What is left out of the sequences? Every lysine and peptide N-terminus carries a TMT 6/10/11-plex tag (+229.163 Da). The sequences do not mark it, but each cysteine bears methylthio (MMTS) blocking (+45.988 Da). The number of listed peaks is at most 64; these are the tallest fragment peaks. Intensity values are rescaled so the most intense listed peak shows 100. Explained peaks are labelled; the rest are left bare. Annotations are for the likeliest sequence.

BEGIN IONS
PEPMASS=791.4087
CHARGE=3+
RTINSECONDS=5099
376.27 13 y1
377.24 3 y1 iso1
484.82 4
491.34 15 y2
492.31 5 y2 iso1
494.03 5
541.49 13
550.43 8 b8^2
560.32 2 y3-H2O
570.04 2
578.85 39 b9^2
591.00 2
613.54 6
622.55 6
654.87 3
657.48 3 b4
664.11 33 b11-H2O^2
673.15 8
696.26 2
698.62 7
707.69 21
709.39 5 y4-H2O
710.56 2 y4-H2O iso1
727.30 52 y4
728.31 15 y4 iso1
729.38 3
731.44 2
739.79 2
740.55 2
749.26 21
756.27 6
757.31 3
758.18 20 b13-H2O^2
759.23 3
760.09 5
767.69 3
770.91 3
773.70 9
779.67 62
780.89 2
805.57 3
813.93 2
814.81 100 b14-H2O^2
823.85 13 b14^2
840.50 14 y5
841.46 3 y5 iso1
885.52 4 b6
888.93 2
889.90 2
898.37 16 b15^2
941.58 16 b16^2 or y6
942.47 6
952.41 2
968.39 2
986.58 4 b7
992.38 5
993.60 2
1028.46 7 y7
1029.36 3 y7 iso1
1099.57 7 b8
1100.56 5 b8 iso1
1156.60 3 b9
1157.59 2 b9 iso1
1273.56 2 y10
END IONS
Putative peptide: NLEAVETLGSTSTICSDK
Probability: 99%
Runners-up: n/a
Modifications: only the fixed ones | Calculated monoisotopic mass: 2371.2017 Da | Share of listed intensity explained: 64% | Backbone bonds with an ion: 11 of 17 | Precursor neutral mass: 2371.204 Da

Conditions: Taxon: Homo sapiens. Digestion enzyme: trypsin. Instrument = Orbitrap Fusion Lumos; fragmentation = CID. Fragments were measured at unit resolution, so match them within 0.5 m/z.